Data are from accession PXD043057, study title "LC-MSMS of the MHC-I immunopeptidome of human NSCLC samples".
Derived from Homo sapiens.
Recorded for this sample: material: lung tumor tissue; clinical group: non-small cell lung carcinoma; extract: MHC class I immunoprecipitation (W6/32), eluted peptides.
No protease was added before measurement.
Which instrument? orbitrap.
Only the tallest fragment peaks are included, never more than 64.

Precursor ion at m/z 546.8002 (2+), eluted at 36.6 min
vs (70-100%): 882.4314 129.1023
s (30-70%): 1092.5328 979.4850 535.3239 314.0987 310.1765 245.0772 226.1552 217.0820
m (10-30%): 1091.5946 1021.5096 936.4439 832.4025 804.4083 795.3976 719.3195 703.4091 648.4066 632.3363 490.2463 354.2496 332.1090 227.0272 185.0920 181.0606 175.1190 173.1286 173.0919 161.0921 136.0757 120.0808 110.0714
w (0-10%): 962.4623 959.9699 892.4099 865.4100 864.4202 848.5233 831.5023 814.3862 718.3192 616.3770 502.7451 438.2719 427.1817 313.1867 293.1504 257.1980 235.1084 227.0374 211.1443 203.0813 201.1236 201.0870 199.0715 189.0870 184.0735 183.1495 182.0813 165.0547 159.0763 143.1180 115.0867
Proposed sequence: DESIIPKKY
Conf.: 99%
Modifications: none; Chemical formula: C50H81N11O16; Error: -0.4 ppm; Matched intensity: 30%; Backbone bonds with an ion: 7 of 8; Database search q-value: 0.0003; Protein's organism: Homo sapiens; Precursor neutral mass: 1091.586 Da; Residues whose order the peaks leave open: D1-E2
Annotation: 182.08 [y1] | 310.18 [y2] | 438.27 [y3] | 535.32 [y4] | 648.41 [y5] | 848.52 [y7] | 245.08 [b2] | 332.11 [b3] | 293.15 [y2-NH3] | 831.50 [y7-NH3] | 314.10 [b3-H2O] | 427.18 [b4-H2O] | 217.08 [a2] | 354.25 [internal PKK] | 136.08 [imm. Y]